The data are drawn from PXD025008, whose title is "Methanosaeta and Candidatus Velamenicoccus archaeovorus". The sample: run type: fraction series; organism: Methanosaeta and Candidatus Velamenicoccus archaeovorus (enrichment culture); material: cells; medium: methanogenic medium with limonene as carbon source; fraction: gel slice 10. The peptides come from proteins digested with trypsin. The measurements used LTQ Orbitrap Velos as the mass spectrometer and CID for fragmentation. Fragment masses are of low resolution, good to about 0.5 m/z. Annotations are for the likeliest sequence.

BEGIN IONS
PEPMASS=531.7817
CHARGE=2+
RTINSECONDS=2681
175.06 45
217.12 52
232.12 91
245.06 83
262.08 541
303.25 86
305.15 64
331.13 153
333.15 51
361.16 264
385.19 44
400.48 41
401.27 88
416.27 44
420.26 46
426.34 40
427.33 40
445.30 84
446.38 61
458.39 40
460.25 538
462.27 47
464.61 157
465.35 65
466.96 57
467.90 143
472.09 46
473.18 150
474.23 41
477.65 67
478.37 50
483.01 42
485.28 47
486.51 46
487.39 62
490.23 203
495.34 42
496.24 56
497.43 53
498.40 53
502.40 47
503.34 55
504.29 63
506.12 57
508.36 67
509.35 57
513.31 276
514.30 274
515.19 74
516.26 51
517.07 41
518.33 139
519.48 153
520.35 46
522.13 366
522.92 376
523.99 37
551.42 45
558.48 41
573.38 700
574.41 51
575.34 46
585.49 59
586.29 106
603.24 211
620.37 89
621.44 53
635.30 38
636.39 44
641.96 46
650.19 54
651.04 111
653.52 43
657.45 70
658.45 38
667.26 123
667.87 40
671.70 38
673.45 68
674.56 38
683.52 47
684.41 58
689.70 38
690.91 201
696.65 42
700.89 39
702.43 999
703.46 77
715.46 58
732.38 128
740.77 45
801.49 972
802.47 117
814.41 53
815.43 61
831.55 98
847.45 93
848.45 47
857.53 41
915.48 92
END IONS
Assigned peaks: y1 +R (175.06), y2 +G (232.12), y3 +V (331.13), y4 +E (460.25), y5 +I (573.38), y6 +E (702.43), y7 +V (801.49), y7++ (401.27), y8 +N (915.48), b2 +FN (262.08), b3 +V (361.16), b4 +E (490.23), b5 +I (603.24), b6 +E (732.38), b7 +V (831.55), y6-H2O (684.41), b2-NH3 (245.06), b4-NH3 (473.18), b5-NH3 (586.29), b7-NH3 (814.41), a3 (333.15), precursor-H2O++ (522.92), b4-NH3 iso1 (474.23), y5 iso1 (574.41), y6 iso1 (703.46), y7 iso1 (802.47)
Candidate: FNVEIEVGR
Confidence: confident
Competing matches: nothing close
Mods: none | Elemental formula: C47H75N13O15 | Theoretical neutral mass: 1061.5506 Da | Bonds covered: 8 of 8 | Precursor neutral mass: 1061.549 Da | Order taken from the database: none